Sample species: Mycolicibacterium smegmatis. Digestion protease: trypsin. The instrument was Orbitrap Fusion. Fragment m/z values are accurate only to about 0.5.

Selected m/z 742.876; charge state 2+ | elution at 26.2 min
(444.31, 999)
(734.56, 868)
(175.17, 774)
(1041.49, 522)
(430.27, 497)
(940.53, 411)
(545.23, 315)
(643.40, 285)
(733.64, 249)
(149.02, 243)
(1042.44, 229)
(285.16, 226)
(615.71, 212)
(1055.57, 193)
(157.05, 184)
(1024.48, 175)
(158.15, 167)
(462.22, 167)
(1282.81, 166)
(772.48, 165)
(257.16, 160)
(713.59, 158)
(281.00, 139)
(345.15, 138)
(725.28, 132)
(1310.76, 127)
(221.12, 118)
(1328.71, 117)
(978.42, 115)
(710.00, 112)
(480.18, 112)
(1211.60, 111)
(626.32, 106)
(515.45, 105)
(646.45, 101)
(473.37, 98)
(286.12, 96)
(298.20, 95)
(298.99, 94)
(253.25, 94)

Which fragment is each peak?
175.17 (y1 +R) | 345.15 (y3 +AV) | 444.31 (y4 +V) | 713.59 (y7 +PGD) | 940.53 (y9 +VQ) | 1055.57 (y10 +D) | 1328.71 (y13 +TGD) | 430.27 (b4) | 545.23 (b5 +D) | 772.48 (b7 +VQ) | 1041.49 (b10 +PGD) | 1211.60 (b12 +VA) | 1310.76 (b13 +V) | 157.05 (y1-H2O) | 257.16 (y2-NH3) | 298.20 (b3-NH3) | 626.32 (b6-H2O) | 1024.48 (b10-NH3) | 1042.44 (b10 iso1)

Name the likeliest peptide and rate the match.
RTGDDVQPGDVAVR (99%)

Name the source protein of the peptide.
Molybdopterin molybdenumtransferase (moeA1, I7GE74), residues 140 to 153.

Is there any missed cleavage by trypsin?
1 in total, after R1.

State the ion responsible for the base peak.
Assignment for m/z 444.31: y4, i.e. the last 4 residues (VAVR), charge 1+.